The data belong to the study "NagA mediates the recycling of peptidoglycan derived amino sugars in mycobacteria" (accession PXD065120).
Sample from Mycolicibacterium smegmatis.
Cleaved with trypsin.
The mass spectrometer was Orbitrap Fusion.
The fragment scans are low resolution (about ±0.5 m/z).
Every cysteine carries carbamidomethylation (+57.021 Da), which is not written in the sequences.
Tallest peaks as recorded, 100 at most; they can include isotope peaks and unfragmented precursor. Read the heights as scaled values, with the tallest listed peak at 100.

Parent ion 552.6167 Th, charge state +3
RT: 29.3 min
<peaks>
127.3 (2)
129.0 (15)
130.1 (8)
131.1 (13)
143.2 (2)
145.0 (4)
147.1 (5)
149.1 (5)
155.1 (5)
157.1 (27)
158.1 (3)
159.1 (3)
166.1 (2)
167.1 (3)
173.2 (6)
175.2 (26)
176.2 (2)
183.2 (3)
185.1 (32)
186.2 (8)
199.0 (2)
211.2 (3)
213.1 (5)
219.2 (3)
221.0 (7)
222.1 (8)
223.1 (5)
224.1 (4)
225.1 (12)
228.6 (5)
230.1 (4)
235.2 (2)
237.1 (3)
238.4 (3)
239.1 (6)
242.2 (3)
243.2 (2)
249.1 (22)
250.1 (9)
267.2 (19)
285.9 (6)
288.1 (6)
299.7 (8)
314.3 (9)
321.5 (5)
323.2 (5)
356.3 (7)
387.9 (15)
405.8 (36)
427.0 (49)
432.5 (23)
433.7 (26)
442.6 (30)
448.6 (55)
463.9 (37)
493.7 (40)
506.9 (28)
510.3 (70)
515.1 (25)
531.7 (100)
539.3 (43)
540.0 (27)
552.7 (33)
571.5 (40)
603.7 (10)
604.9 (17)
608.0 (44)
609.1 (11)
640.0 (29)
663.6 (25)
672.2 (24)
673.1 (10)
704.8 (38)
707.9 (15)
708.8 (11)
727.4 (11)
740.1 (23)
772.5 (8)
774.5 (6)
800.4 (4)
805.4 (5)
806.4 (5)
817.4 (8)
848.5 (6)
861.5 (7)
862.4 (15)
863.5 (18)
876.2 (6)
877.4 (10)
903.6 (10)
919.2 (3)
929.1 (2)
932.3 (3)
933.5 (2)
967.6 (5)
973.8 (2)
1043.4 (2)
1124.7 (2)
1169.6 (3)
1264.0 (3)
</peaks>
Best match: LAEHEM(+15.99)PGLM(+15.99)ALRR (prob. 0.98)
Chemical formula: C69H118N22O21S2
Error: -0.0 ppm
Intensity explained: 25%
Backbone bonds with an ion: 7 of 13
From protein: Adenosylhomocysteinase (ahcY, A4ZHR8)
Taxon: Mycolicibacterium smegmatis
Residues the ladder does not order: L1-A2, M6-M10, A11-L12
Peak identities: 448.6 y11³⁺ | 539.3 y9²⁺ | 571.5 b10²⁺ | 185.1 b2 | 157.1 a2 or y1-H2O | 175.2 y1 | 663.6 b12²⁺ | 515.1 y13³⁺ or y4 | 672.2 y11²⁺ | 432.5 b8-H2O²⁺ | 727.4 b6 or y12-H2O²⁺ | 603.7 y10²⁺ | 314.3 b3 or y2-NH3 | 167.1 b2-H2O